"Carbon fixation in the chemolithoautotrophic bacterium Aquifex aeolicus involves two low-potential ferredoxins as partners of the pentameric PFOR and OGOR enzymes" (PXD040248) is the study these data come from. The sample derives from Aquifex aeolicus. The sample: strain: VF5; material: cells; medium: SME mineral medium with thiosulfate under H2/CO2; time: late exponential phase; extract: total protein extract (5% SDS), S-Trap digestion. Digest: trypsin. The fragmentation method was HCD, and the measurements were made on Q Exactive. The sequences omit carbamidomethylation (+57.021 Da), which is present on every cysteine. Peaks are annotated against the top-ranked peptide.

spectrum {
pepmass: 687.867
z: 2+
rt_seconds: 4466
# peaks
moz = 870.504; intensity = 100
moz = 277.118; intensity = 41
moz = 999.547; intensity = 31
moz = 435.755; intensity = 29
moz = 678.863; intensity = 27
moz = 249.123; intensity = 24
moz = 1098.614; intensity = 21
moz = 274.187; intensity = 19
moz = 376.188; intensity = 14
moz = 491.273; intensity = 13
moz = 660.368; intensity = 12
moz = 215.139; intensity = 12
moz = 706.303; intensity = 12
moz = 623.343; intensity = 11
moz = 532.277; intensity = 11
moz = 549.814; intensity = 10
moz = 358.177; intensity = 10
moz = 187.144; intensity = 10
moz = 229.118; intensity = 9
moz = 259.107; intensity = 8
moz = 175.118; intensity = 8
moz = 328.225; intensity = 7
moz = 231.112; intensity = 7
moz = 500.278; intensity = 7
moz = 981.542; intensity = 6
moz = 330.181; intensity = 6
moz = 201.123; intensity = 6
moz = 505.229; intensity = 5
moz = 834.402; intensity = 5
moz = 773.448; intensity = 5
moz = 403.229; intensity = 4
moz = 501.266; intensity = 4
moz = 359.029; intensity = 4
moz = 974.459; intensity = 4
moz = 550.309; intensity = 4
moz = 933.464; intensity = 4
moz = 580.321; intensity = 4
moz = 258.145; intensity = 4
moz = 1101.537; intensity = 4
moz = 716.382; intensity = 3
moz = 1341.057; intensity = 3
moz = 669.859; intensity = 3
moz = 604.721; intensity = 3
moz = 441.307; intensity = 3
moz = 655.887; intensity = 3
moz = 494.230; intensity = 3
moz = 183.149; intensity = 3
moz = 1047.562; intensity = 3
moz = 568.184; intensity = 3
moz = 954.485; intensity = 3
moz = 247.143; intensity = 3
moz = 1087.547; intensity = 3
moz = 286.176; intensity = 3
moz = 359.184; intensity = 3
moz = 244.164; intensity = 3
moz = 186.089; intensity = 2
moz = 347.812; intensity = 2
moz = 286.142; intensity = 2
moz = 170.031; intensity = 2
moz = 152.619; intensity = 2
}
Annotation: 175.118 [y1]; 201.123 [int. VE-28]; 229.118 [int. VE]; 247.143 [int. FV]; 249.123 [a2]; 258.145 [int. KE]; 259.107 [b2-18]; 274.187 [y2]; 277.118 [b2]; 358.177 [b3-18]; 376.188 [b3]; 403.229 [y3]; 435.755 [y7(2+)]; 491.273 [y8-18(2+)]; 500.278 [y8(2+)]; 505.229 [b4]; 532.277 [y4]; 549.814 [y9(2+)]; 623.343 [y10(2+)]; 660.368 [y5]; 678.863 [precursor-18(2+)]; 773.448 [y6]; 870.504 [y7]; 954.485 [b8-18]; 981.542 [y8-18]; 999.547 [y8]; 1098.614 [y9]; 1101.537 [b9]
Candidate: EFVEPIKEEVR (confident)
Modified residues: none; Chemical formula: C62H99N15O20; Theoretical neutral mass: 1373.7191 Da; Explained intensity: 77%; Bond coverage: 10 of 10; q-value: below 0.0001; Source protein: Dihydroxy-acid dehydratase (ilvD, O67009); Position in protein: 54-64; Protein's organism: Aquifex aeolicus; Order not shown by the fragments: none